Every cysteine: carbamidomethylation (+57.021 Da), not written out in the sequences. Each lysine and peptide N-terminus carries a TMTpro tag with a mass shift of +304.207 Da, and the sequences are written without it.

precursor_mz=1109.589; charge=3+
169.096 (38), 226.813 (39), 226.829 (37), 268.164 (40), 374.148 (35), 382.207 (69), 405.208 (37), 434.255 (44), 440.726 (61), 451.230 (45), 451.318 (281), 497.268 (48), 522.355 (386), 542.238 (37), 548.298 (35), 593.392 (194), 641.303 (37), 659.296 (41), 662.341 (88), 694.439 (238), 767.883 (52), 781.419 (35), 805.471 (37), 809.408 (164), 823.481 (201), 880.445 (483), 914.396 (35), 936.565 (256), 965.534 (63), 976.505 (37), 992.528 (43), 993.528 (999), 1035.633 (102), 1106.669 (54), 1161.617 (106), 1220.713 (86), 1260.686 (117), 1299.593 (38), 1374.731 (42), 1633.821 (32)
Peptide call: ENNFALPAVNCVGTDSINAVLETAAK [confident]
Formula: C132[13C]14H238N34[15N]4O47S
Calculated monoisotopic mass: 3325.7473 Da
Bond coverage: 19 of 25
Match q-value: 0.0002
Neutral mass: 3325.745 Da
Residues whose order the peaks leave open: P7-A8, C11-V12, G13-I17
Explained peaks: 169.10 = int(PA), 268.16 = int(PAV), 374.15 = int(VNC), 382.21 = int(PAVN), 434.26 = b1, 451.32 = y1, 522.36 = y2, 542.24 = int(PAVNC), 548.30 = b2, 593.39 = y3, 641.30 = int(PAVNCV), 662.34 = b3, 694.44 = y4, 805.47 = y5-H2O, 809.41 = b4, 823.48 = y5, 880.45 = b5, 936.57 = y6, 965.53 = a6, 976.51 = b6-NH3, 993.53 = b6, 1035.63 = y7, 1106.67 = y8, 1161.62 = b8, 1220.71 = y9, 1260.69 = b9, 1374.73 = b10, 1633.82 = b12

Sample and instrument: Digestion: trypsin. MS instrument: Orbitrap Fusion Lumos.